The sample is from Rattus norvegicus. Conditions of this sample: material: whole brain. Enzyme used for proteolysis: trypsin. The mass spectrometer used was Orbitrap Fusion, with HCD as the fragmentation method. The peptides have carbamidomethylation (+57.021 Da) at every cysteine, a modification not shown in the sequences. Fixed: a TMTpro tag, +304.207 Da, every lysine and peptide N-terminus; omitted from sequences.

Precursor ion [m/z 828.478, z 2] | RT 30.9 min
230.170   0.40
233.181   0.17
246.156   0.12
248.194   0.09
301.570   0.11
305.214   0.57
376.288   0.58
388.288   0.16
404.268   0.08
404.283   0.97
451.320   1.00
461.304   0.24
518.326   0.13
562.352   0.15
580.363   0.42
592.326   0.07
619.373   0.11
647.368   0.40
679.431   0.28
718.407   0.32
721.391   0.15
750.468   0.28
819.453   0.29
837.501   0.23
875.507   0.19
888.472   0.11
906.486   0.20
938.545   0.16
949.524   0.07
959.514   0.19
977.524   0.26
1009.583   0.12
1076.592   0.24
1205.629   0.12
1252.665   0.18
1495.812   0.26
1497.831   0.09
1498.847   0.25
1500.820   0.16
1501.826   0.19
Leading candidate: VGGEATSAVEK [almost certain, 99%]
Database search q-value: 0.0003
Neutral mass: 1654.941 Da
Annotated peaks:
230.170   0.40 "?"
233.181   0.17 "?"
246.156   0.12 "?"
248.194   0.09 "?"
301.570   0.11 "?"
305.214   0.57 "whole tag"
376.288   0.58 "a1"
388.288   0.16 "?"
404.268   0.08 "?"
404.283   0.97 "b1"
451.320   1.00 "y1"
461.304   0.24 "b2"
518.326   0.13 "b3"
562.352   0.15 "y2-H2O"
580.363   0.42 "y2"
592.326   0.07 "?"
619.373   0.11 "a4"
647.368   0.40 "b4"
679.431   0.28 "y3"
718.407   0.32 "b5"
721.391   0.15 "?"
750.468   0.28 "y4"
819.453   0.29 "b6"
837.501   0.23 "y5"
875.507   0.19 "?"
888.472   0.11 "b7-H2O"
906.486   0.20 "b7"
938.545   0.16 "y6"
949.524   0.07 "a8"
959.514   0.19 "b8-H2O"
977.524   0.26 "b8"
1009.583   0.12 "y7"
1076.592   0.24 "b9"
1205.629   0.12 "b10"
1252.665   0.18 "y10"
1495.812   0.26 "?"
1497.831   0.09 "?"
1498.847   0.25 "?"
1500.820   0.16 "?"
1501.826   0.19 "?"